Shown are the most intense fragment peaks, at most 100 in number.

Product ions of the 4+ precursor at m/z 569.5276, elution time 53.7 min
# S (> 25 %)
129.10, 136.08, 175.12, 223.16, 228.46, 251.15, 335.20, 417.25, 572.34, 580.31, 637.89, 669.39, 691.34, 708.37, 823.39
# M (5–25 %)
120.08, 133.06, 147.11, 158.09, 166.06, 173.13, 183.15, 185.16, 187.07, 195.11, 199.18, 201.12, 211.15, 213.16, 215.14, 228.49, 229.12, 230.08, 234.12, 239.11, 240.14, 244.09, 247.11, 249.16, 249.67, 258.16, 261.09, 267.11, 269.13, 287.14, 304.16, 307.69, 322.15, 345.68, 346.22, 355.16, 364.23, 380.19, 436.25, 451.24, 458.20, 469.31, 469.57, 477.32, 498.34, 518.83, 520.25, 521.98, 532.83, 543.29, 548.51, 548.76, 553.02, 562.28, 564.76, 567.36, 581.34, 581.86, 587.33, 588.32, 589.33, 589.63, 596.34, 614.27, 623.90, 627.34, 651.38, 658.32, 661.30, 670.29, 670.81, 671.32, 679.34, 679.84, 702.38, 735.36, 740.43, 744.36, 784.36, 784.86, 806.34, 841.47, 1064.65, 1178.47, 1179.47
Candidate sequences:
#1 LHEAHFKEMESIDQYIER - 0.99
Elemental formula: C100H151N27O32S | Calculated mass: 2274.0739 Da | Precursor error: +3.2 ppm | Intensity explained: 37% | Bonds covered: 11 of 17 | Source protein: Nucleolar and spindle-associated protein 1 (NUSAP1, Q9BXS6) | Location: 188-205 | Taxon: Homo sapiens | Observed mass: 2274.081 Da | Residues the ladder does not order: L1-H2, H5-F6, K7-M9, E10-I12
Labelled peaks: immonium Y at 136.08, y3 at 417.25, y4 at 580.31, b2 at 251.15, y1 at 175.12, y6 at 823.39, a2 at 223.16, y5-NH3 at 691.34, y5 at 708.37, y2 at 304.16, immonium F at 120.08, b11-H2O(2+) at 661.30, b3 at 380.19, b6 at 735.36, b13(2+) M+1 at 784.86, y5-H2O(2+) at 345.68, y2-NH3 at 287.14, b4 at 451.24, b9(2+) at 562.28, y1-NH3 at 158.09, b13(2+) at 784.36
Probably mixed in: KQLVKPEQLPIYTAPPLQSK, charge 4, m/z 570.33; its peaks: y1 at 147.11, b4 at 469.31, y5 at 572.34, y6 at 669.39, y7 at 740.43, y8 at 841.47, b9 at 1064.65

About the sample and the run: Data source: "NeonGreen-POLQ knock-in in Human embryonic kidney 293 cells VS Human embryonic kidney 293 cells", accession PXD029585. Species of origin: Homo sapiens. Recorded for this sample: strain: HEK-293T; material: nuclear extract; extract: mNeonGreen-Trap immunoprecipitation. Protein cleavage by trypsin. Acquisition: HCD on Orbitrap Exploris 480.